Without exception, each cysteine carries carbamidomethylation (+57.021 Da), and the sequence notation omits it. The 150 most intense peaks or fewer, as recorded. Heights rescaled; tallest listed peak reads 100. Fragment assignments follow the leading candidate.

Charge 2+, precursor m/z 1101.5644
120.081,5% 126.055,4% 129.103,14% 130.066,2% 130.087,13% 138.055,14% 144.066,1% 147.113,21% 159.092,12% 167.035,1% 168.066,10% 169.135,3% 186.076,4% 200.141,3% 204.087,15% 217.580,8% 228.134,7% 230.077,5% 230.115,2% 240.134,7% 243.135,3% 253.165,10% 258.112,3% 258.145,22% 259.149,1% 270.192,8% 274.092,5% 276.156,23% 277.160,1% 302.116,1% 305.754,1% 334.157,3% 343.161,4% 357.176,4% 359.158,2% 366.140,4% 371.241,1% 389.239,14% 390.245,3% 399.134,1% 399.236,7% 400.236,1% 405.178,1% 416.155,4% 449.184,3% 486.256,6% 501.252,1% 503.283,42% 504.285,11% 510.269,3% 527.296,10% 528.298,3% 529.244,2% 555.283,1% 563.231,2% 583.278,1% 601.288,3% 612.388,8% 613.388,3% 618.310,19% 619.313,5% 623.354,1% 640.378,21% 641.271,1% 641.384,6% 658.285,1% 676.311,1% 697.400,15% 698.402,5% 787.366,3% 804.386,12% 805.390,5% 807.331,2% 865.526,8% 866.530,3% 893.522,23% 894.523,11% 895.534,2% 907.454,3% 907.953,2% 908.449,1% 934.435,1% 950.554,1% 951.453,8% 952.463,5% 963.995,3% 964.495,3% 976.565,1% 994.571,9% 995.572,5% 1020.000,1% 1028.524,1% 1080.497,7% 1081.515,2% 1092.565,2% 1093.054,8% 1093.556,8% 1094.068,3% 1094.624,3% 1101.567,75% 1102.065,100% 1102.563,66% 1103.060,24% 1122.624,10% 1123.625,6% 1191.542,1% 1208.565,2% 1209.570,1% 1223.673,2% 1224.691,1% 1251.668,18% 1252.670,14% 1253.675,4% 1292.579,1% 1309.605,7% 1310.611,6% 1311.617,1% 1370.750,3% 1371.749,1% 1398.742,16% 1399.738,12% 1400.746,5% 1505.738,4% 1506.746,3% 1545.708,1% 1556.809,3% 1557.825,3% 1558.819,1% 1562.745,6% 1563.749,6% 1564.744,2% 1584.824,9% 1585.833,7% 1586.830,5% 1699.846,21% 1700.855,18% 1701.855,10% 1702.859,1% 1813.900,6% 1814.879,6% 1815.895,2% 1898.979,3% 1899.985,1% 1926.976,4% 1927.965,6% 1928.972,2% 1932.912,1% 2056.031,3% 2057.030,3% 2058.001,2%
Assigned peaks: [(120.08, "imm F"), (129.10, "y1-H2O"), (130.09, "y1-NH3"), (147.11, "y1"), (159.09, "imm W"), (200.14, "internal-NL-CO"), (228.13, "internal-NL"), (230.08, "internal-DN"), (230.12, "internal-TQ"), (243.14, "internal-LE"), (253.17, "b2-NH3"), (258.15, "y2-H2O"), (259.15, "y2-H2O iso1"), (270.19, "b2"), (276.16, "y2"), (277.16, "y2 iso1"), (302.12, "internal-WD"), (334.16, "internal-FW"), (343.16, "internal-DNL"), (357.18, "internal-NLE"), (359.16, "internal-TQE"), (371.24, "a3"), (389.24, "y3"), (390.25, "y3 iso1"), (399.24, "b3"), (400.24, "b3 iso1"), (405.18, "internal-QEF"), (416.16, "internal-WDN"), (449.18, "internal-FWD"), (486.26, "y4-NH3"), (503.28, "y4"), (504.29, "y4 iso1"), (510.27, "b4-NH3"), (527.30, "b4"), (528.30, "b4 iso1"), (529.24, "internal-WDNL"), (601.29, "y5-NH3"), (612.39, "a5"), (613.39, "a5 iso1"), (618.31, "y5"), (619.31, "y5 iso1"), (623.35, "b5-NH3"), (640.38, "b5"), (641.38, "b5 iso1"), (697.40, "b6"), (698.40, "b6 iso1"), (787.37, "y6-NH3"), (804.39, "y6"), (805.39, "y6 iso1"), (865.53, "a8"), (866.53, "a8 iso1"), (893.52, "b8"), (894.52, "b8 iso1"), (907.45, "b15^2+"), (907.95, "b15^2+ iso1"), (908.45, "b15^2+ iso2"), (934.44, "y7-NH3"), (951.45, "y7"), (952.46, "y7 iso1"), (964.00, "b16^2+"), (964.50, "b16^2+ iso1"), (976.57, "b9-H2O"), (994.57, "b9"), (995.57, "b9 iso1"), (1020.00, "b17-NH3^2+"), (1028.52, "b17^2+"), (1080.50, "y8"), (1092.57, "prec-H2O^2+"), (1093.05, "prec-NH3^2+"), (1093.56, "prec-NH3^2+ iso1"), (1101.57, "prec^2+"), (1102.07, "prec^2+ iso1"), (1102.56, "prec^2+ iso2"), (1103.06, "prec^2+ iso3"), (1122.62, "b10"), (1123.63, "b10 iso1"), (1191.54, "y9-NH3"), (1208.57, "y9"), (1209.57, "y9 iso1"), (1223.67, "a11"), (1251.67, "b11"), (1252.67, "b11 iso1"), (1253.68, "b11 iso2"), (1292.58, "y10-NH3"), (1309.61, "y10"), (1310.61, "y10 iso1"), (1311.62, "y10 iso2"), (1370.75, "a12"), (1371.75, "a12 iso1"), (1398.74, "b12"), (1399.74, "b12 iso1"), (1400.75, "b12 iso2"), (1505.74, "y12"), (1506.75, "y12 iso1"), (1545.71, "y13-NH3"), (1562.75, "y13"), (1563.75, "y13 iso1"), (1564.74, "y13 iso2"), (1584.82, "b13"), (1585.83, "b13 iso1"), (1586.83, "b13 iso2"), (1699.85, "b14"), (1700.86, "b14 iso1"), (1701.86, "b14 iso2"), (1702.86, "b14 iso3"), (1813.90, "b15"), (1898.98, "a16"), (1899.99, "a16 iso1"), (1926.98, "b16"), (1927.97, "b16 iso1"), (1928.97, "b16 iso2"), (1932.91, "y16"), (2056.03, "b17"), (2057.03, "b17 iso1")]
Assignment: LREQLGPVTQEFWDNLEK [confident]
Modified residues: none; Chemical formula: C99H152N26O31; Mass error: +1.2 ppm; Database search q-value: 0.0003; Species: Homo sapiens; Precursor neutral mass: 2201.114 Da; Order not shown by the fragments: L1-R2, P7-V8

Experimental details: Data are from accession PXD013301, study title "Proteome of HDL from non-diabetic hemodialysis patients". Sample: Homo sapiens. The sample: material: HDL from plasma; clinical group: hemodialysis, non-diabetic. Digestion: trypsin. Acquisition was done on Q Exactive.